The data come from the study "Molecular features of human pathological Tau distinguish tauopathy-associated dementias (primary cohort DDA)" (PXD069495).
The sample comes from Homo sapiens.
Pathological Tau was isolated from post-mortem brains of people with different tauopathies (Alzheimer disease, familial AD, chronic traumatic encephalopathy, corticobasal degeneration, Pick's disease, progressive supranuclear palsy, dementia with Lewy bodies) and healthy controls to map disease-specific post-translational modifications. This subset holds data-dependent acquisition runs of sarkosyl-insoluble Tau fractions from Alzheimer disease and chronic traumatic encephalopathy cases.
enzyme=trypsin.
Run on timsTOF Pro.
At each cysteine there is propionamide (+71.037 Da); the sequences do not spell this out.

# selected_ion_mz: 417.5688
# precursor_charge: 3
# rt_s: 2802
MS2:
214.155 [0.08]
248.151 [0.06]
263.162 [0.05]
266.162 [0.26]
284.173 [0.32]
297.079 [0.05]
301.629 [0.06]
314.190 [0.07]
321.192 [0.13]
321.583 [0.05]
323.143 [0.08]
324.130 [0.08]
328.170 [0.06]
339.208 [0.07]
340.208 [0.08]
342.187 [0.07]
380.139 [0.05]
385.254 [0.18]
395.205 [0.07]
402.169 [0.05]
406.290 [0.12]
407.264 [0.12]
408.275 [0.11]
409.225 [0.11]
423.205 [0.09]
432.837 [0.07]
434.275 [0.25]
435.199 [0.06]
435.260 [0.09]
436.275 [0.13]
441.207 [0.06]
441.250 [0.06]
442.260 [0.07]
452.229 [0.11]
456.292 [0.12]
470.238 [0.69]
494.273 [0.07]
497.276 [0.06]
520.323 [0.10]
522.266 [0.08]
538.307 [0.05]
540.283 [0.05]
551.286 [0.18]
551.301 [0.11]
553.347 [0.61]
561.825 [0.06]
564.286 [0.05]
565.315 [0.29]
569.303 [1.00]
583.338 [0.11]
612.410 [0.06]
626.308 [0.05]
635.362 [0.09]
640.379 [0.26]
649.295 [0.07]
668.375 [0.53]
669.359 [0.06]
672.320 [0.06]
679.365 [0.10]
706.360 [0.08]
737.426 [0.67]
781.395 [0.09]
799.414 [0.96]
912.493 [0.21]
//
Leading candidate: QLPIMVVGEHK (firm, 99%)
Precursor error: -0.6 ppm
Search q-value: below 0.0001
Neutral mass: 1249.685 Da
Residues whose order the peaks leave open: L2-P3, G8-E9, H10-K11
Interpreted peaks: 284.173 y2+; 470.238 y4+; 569.303 y5+; 668.375 y6+; 799.414 y7+; 912.493 y8+; 561.825 y10++; 339.208 b3+; 583.338 b5+; 266.162 y2-H2O+; 395.205 y3-H2O+; 452.229 y4-H2O+; 551.301 y5-H2O+; 781.395 y7-H2O+; 321.192 b3-H2O+; 434.275 b4-H2O+; 435.260 b4-NH3+; 565.315 b5-H2O+; 214.155 a2+; 324.130 int(GEH); 342.187 int(PIM)